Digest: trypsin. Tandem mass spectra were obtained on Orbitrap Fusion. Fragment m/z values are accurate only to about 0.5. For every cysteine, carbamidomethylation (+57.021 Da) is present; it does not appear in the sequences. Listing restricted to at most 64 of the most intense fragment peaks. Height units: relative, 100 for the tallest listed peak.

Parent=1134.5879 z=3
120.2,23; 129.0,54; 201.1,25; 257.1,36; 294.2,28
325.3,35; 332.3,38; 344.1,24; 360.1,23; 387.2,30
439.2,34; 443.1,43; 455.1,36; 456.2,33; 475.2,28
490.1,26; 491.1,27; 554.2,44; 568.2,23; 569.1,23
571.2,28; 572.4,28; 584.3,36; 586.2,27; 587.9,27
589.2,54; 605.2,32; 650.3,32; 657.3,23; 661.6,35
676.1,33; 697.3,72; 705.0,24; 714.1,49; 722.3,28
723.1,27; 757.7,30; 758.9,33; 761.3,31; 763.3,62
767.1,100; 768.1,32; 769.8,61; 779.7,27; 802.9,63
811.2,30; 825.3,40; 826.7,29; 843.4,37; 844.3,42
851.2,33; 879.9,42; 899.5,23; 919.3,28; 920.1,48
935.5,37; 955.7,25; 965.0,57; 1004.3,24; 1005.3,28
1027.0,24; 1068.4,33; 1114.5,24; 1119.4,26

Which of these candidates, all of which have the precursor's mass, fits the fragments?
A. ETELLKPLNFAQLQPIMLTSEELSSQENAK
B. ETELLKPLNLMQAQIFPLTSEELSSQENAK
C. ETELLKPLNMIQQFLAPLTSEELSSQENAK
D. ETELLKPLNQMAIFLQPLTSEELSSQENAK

ETELLKPLNMIQQFLAPLTSEELSSQENAK, choice C. The number of matched b and y ions is 12 for A, 14 for B, 17 for C and 15 for D.

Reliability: 0.99
Fragment assignments: 332.3 = y(3), 589.2 = y(5), 676.1 = y(6), 763.3 = y(7), 1005.3 = y(9), 360.1 = b(3), 586.2 = b(5), 769.8 = b(13)++, 843.4 = b(14)++, 935.5 = b(16)++, 201.1 = y(2)-NH3, 571.2 = y(5)-H2O, 568.2 = b(5)-H2O or y(10)++, 120.2 = imm. F